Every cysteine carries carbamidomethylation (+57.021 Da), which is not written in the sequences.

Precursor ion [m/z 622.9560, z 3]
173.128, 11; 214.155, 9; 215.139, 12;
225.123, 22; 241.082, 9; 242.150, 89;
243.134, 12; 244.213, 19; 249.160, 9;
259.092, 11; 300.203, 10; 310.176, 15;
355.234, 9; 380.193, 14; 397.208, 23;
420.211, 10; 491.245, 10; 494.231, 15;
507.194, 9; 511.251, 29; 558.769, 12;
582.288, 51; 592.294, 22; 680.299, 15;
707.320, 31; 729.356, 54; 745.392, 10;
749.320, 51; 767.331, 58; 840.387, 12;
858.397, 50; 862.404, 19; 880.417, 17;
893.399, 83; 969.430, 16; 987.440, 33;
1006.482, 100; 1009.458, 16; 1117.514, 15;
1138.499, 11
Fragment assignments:
y2 +YK	310.18
y3 +S	397.21
y4 +N	511.25
y5 +A	582.29
y6 +F	729.36
y7 +E	858.40
y8 +E	987.44
b2 +IE	243.13
b3 +H	380.19
b4 +N	494.23
b6 +EG	680.30
b7 +S	767.33
b8 +L	880.42
b9 +E	1009.46
b10 +E	1138.50
y7-H2O	840.39
y8-H2O	969.43
b2-H2O	225.12
b7-H2O	749.32
b8-H2O	862.40
a2	215.14
EE-H2O internal	241.08
EE internal	259.09
Sequence: IEHNEGSLEEFANSYK
Confidence in the match: 99%
Formula: C81H119N21O30 | Precursor mass error: +1.6 ppm | Matched intensity: 55% | Cleavages seen: 12 of 15 | Observed mass: 1865.846 Da

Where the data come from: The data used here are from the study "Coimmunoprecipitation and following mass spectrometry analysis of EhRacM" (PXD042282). The sample analysed here came from Entamoeba histolytica HM-1:IMSS. Sample details: strain: HM-1:IMSS; material: trophozoites; genotype: empty vector (pEhEx-HA mock); treatment: DSP crosslinking; medium: BIS medium; extract: anti-HA co-immunoprecipitation eluate. Digestion of the proteins employed trypsin. Analysis was carried out on Orbitrap Fusion Lumos.